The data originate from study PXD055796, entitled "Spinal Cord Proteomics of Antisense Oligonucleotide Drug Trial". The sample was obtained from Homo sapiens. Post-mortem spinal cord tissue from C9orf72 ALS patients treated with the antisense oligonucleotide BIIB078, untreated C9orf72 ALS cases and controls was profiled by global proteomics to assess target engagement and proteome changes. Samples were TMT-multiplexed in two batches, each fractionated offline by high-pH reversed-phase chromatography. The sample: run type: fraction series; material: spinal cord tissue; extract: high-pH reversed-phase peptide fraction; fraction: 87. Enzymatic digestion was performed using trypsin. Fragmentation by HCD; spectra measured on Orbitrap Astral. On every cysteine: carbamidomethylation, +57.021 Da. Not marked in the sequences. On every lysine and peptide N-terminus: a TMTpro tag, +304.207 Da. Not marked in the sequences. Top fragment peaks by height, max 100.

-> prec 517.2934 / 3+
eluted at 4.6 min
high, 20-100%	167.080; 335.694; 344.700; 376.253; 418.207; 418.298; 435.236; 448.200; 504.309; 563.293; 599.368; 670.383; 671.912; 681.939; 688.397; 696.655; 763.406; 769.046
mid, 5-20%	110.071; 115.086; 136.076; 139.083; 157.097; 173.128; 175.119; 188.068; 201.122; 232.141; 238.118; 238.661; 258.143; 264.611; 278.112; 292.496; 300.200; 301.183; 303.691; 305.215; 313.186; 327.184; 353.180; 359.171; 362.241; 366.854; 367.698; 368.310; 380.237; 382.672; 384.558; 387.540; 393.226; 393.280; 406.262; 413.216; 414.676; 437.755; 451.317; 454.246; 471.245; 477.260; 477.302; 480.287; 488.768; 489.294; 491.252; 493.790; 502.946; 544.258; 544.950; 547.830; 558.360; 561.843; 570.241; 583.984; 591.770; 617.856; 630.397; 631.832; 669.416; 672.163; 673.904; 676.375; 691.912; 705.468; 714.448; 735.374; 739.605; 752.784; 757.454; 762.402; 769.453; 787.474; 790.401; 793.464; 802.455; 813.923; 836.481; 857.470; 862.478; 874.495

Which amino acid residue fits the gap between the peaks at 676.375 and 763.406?
A gap of 87.031 fits serine (S), residue mass 87.032.

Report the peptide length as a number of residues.
The peptide is 12 residues long.

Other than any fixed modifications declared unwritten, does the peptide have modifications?
No.

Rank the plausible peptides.
1. AQPSVSLGAPYR (0.99)

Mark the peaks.
136.08  imm Y
175.12  y_1
258.14  SLG internal
305.22  intact tag
376.25  b_1
418.21  y_3-NH3
435.24  y_3
504.31  b_2
563.29  y_5
670.38  b_4-H2O
676.38  y_6
688.40  b_4
763.41  y_7
769.45  b_5-H2O
787.47  b_5
857.47  b_6-NH3
862.48  y_8
874.50  b_6

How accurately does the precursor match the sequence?
Computed m/z 517.2934, giving -0.1 ppm error.